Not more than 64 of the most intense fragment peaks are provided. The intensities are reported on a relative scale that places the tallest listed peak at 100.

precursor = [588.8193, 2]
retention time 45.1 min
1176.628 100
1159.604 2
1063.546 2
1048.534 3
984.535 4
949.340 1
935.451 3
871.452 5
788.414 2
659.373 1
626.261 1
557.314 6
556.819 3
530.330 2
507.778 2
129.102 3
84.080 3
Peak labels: 530.330 y(4); 659.373 y(5); 788.414 y(6); 935.451 y(7); 1048.534 y(8); 871.452 y(7)-CH4SO; 984.535 y(8)-CH4SO; 556.819 precursor-CH4SO(2+); 1176.628 precursor; 84.080 Imm-K-NH3
Top candidate: KLM[Oxidation]EEIREL
Match confidence: 0.90
Theoretical neutral mass: 1175.6220 Da
Precursor error: +1.7 ppm
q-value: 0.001
Protein match: Zinc finger protein 644 (ZNF644, Q9H582)
Position in protein: 476-484
Taxon: Homo sapiens
Order not fixed by the main ion series: I6-L9

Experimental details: Organism(s): Homo sapiens. Recorded for this sample: run type: fraction series; strain: SK-N-MC expressing HLA-A*02:01; material: cells; health: Ewing sarcoma; treatment: untreated; extract: HLA class I peptides (bb7.2 immunoprecipitation); fraction: 2. The samples were not digested with a protease. MS instrument: Orbitrap Fusion.